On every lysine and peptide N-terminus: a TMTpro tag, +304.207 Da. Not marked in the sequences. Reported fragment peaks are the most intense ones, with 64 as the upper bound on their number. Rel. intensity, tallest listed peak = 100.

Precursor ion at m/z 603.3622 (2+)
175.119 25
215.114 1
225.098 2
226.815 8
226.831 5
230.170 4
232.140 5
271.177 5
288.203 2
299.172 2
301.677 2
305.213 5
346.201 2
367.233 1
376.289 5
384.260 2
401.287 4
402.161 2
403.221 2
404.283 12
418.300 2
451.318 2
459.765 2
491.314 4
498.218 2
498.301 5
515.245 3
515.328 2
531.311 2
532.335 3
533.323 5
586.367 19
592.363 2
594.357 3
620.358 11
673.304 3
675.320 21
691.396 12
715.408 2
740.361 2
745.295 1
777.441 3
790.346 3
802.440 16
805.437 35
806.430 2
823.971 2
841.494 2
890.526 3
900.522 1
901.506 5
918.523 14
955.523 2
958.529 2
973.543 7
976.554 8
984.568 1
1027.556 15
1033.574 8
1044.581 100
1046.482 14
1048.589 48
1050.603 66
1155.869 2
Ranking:
  VSEANLIR: 99%
Modifications: only the fixed ones
Theoretical neutral mass: 1204.7100 Da
Precursor error: -0.1 ppm
Intensity explained: 35%
Precursor neutral mass: 1204.710 Da
Order not shown by the fragments: none
Peaks accounted for: 175.12 = y1, 271.18 = y2-NH3, 288.20 = y2, 299.17 = int(ANL), 305.21 = tag ion, 376.29 = a1, 384.26 = y3-NH3, 401.29 = y3, 402.16 = int(SEAN), 404.28 = b1, 491.31 = b2, 498.30 = y4-NH3, 515.33 = y4, 586.37 = y5, 592.36 = a3, 594.36 = precursor-H2O 2+, 620.36 = b3, 691.40 = b4, 715.41 = y6, 777.44 = a5, 802.44 = y7, 805.44 = b5, 890.53 = a6, 918.52 = b6

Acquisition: For digestion, trypsin was used. Note that the instrument was Orbitrap Fusion Lumos.